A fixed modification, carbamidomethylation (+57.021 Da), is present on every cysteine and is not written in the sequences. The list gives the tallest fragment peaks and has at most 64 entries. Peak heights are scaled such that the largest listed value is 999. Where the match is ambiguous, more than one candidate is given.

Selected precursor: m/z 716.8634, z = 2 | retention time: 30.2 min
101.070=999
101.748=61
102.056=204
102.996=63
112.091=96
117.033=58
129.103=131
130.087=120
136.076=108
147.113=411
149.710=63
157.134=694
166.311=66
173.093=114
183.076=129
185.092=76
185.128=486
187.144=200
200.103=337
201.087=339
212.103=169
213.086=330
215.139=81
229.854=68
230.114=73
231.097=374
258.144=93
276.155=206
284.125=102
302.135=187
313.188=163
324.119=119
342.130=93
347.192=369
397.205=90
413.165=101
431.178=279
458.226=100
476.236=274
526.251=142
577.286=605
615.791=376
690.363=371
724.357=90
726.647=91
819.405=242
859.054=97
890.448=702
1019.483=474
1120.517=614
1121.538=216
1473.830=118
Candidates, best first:
  IAQTEAELTEAEK - 99%
PTMs: none | Formula: C60H101N15O25 | Monoisotopic mass: 1431.7093 Da | Matched intensity: 87% | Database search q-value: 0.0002 | Source protein: Serine--tRNA ligase (serS, S6A8Q3) | Location: 81-93
Annotated peaks: 147.113 -> y1 | 276.155 -> y2 | 347.192 -> y3 | 476.236 -> y4 | 577.286 -> y5 | 690.363 -> y6 | 819.405 -> y7 | 890.448 -> y8 | 1019.483 -> y9 | 1120.517 -> y10 | 185.128 -> b2 | 313.188 -> b3 | 129.103 -> y1-H2O | 130.087 -> y1-NH3 | 258.144 -> y2-H2O | 458.226 -> y4-H2O | 615.791 -> y11-H2O^2 | 397.205 -> b4-NH3 | 526.251 -> b5-NH3 | 157.134 -> a2 | 173.093 -> internal EA-CO | 183.076 -> internal EA-H2O | 187.144 -> internal LT-CO | 200.103 -> internal AQ | 201.087 -> internal EA | 212.103 -> internal QT-H2O | 213.086 -> internal TE-H2O | 215.139 -> internal LT | 230.114 -> internal QT | 231.097 -> internal TE | 284.125 -> internal TEA-H2O | 302.135 -> internal TEA | 431.178 -> internal TEAE | 101.070 -> immonium Q | 102.056 -> immonium E

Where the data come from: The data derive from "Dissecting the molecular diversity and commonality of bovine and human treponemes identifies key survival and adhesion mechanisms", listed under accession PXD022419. Recorded for this sample: organism: Treponema pedis; material: cell pellet. Proteins were proteolysed with trypsin. Source instrument: Q Exactive.